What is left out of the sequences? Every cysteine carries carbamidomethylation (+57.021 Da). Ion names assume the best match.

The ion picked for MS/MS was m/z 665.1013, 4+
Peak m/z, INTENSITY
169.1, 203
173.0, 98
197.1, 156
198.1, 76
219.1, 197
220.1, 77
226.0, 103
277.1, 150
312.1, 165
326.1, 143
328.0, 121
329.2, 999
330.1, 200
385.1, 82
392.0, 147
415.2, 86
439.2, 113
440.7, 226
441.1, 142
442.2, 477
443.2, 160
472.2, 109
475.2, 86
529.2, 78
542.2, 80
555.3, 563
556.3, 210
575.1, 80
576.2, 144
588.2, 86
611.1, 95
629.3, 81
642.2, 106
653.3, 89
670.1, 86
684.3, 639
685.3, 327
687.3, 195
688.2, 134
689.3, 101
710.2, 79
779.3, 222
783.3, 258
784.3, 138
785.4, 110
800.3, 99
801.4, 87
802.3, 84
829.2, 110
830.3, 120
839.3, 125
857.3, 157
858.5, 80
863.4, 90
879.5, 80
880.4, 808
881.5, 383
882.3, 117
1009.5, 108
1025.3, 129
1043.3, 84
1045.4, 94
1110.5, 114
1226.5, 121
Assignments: y3 +PGR = 329.2 | y4 +L = 442.2 | y5 +L = 555.3 | y6 +E = 684.3 | y8 +PV = 880.4 | y8++ = 440.7 | y9 +E = 1009.5 | y10 +T = 1110.5 | b5 = 472.2 | b7 +SQ = 687.3 | b8 +L = 800.3 | b9 +G = 857.3 | y3-NH3 = 312.1 | y8-NH3 = 863.4 | b6-NH3 = 542.2 | b9-H2O = 839.3 | b11-H2O = 1025.3 | a2 = 219.1 | y7 or b8-NH3 = 783.3 | y4 iso1 = 443.2 | y5 iso1 = 556.3 | y6 iso1 = 685.3 | b9 iso1 = 858.5 | y8 iso1 = 881.5
Ranked matches:
1) VFGPASQLGVSLFEDTEPVELLPGR (very high, 99%)
Modified residues: none
Elemental formula: C121H189N29O38
Calculated mass: 2656.3748 Da
Precursor error: +0.5 ppm
Bonds covered: 11 of 24
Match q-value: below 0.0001
Organism: Trichodesmium erythraeum

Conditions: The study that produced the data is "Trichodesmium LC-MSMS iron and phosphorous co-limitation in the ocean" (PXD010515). The sample is from Trichodesmium erythraeum IMS101. Sample conditions: strain: IMS101. For digestion, trypsin was used. Acquired on Orbitrap Fusion. Low-resolution MS/MS; allow 0.5 m/z on fragment masses.